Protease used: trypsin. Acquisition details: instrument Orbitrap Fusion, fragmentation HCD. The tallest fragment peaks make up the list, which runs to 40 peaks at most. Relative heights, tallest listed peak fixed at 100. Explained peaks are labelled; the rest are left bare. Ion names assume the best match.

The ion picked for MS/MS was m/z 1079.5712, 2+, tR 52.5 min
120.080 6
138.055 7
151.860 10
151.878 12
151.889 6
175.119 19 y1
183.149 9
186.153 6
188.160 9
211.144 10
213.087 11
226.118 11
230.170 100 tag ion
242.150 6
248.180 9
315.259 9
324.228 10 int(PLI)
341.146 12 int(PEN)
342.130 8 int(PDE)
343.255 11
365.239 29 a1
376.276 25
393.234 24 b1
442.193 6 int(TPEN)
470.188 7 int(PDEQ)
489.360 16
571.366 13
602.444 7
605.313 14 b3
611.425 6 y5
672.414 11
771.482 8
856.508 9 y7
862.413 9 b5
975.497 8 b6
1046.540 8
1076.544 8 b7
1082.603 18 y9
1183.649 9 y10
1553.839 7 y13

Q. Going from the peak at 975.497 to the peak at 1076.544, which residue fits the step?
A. Measured gap 101.047 versus residue mass 101.048: a match to threonine (T).

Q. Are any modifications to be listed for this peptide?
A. Yes, a TMT 6/10/11-plex tag on the N-terminus.

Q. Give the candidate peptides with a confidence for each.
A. (tmt)-YPDEQLTPENMPLILR [almost certain, 99%]

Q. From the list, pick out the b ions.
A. b1, b3, b5, b6 and b7.